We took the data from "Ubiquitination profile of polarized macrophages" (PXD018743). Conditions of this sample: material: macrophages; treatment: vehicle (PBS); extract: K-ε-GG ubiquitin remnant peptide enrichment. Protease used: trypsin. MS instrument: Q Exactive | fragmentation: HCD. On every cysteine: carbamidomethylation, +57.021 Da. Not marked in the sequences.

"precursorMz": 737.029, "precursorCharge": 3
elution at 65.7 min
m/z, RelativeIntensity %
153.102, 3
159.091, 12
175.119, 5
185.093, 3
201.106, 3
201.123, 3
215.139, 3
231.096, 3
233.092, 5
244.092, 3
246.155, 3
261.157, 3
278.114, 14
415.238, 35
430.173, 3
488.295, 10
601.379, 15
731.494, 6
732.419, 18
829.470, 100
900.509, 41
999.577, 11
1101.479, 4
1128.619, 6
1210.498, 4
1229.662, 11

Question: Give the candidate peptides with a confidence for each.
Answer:
1. YNSSVNEWTEVAPMLK[+114.0429]AR [0.99]

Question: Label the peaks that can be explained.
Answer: y1 (175.12); y2 (246.16); y3 (488.30); y4 (601.38); y5 (732.42); y6 (829.47); y6^2 (415.24); y7 (900.51); y8 (999.58); y9 (1128.62); y10 (1229.66); b2 (278.11); b10 (1210.50); TE internal (231.10); NE internal (244.09); NEW internal (430.17); immonium W (159.09)

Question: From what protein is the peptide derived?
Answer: Kelch-like protein 21 (Klhl21, Q3U410), residues 355 to 372.

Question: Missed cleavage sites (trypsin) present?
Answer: None were missed.

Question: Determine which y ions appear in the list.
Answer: y1, y2, y3, y4, y5, y6, y7, y8, y9 and y10.